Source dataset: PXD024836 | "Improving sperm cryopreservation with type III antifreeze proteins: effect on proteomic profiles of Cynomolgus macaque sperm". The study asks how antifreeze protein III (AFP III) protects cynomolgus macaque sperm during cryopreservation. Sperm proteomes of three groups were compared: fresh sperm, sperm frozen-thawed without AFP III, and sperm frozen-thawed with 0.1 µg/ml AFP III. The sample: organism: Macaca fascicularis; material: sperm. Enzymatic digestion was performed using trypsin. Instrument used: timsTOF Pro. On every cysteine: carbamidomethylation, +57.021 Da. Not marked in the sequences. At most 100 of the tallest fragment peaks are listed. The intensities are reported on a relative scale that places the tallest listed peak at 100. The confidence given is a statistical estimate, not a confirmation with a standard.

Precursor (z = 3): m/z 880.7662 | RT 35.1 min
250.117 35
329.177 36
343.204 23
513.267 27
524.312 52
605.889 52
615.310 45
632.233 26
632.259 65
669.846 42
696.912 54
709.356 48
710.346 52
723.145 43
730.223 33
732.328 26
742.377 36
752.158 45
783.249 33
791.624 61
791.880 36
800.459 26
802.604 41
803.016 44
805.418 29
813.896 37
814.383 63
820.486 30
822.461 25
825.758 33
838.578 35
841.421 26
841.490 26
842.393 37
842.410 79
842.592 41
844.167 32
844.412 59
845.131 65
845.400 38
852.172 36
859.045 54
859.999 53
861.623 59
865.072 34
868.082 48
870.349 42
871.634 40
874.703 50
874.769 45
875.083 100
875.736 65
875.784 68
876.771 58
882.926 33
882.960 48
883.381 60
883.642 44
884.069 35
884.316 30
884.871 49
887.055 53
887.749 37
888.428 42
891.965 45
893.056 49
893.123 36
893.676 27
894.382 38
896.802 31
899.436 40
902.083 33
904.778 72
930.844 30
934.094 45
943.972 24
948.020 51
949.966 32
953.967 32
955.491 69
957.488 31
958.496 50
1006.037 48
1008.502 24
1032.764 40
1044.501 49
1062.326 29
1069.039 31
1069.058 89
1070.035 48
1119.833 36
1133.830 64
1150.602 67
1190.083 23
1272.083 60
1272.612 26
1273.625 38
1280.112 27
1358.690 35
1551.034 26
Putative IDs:
#1 PENYQVLLGNTQLYHQTQHTQK (prob. 0.65)
Marked peaks: [(875.083, "precursor-NH3+++"), (1069.058, "y18++"), (842.410, "y14++"), (955.491, "y16++"), (1150.602, "y19++"), (632.259, "b5"), (844.412, "b7"), (874.769, "precursor-H2O+++"), (813.896, "y13++"), (742.377, "y6"), (949.966, "b16++"), (957.488, "b8"), (513.267, "y4")]